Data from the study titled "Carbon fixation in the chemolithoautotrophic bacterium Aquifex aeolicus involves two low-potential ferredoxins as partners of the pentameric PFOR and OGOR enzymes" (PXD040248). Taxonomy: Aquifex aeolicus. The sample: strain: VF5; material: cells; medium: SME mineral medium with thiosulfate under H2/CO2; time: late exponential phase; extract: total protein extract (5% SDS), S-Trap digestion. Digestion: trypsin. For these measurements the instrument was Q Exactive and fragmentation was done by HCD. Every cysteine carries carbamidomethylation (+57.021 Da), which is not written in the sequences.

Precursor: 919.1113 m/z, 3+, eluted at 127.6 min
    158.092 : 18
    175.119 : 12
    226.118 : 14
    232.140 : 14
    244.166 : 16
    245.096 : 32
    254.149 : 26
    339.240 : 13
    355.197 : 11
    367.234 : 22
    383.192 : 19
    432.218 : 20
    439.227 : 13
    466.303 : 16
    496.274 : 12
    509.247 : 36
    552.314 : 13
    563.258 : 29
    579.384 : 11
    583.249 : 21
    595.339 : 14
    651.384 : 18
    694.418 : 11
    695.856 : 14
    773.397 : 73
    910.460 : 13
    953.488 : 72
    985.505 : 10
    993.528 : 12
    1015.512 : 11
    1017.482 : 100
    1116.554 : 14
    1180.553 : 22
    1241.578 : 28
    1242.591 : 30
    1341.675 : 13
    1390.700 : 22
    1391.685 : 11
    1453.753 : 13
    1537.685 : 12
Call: NAPGVIVIDNPQNNEYPM[Oxidation]PIMAEGR 0.99
PTMs: oxidation on M18
Chemical formula: C118H187N33O39S2
Matched intensity: 71%
Bond coverage: 12 of 24
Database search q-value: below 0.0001
Taxon: Aquifex aeolicus
Neutral mass: 2754.312 Da
Residues the ladder does not order: N1-V5, I8-N10, P11-Q12, N13-E15, P17-M18, P19-I20, A22-E23
Annotated peaks: a2 158.092, y1 175.119, int PQ 226.118, y2 232.140, int PM[Oxidation] 245.096, int PGV 254.149, int PGVI 367.234, y4 432.218, b5 439.227, int PGVIV 466.303, y9++ 509.247, b6 552.314, y5 563.258, int PGVIVI 579.384, int PQNNE 583.249, b7 651.384, y7 773.397, y9-CH4SO 953.488, b10 993.528, y9 1017.482, y10-CH4SO 1116.554, y10 1180.553, y13 1537.685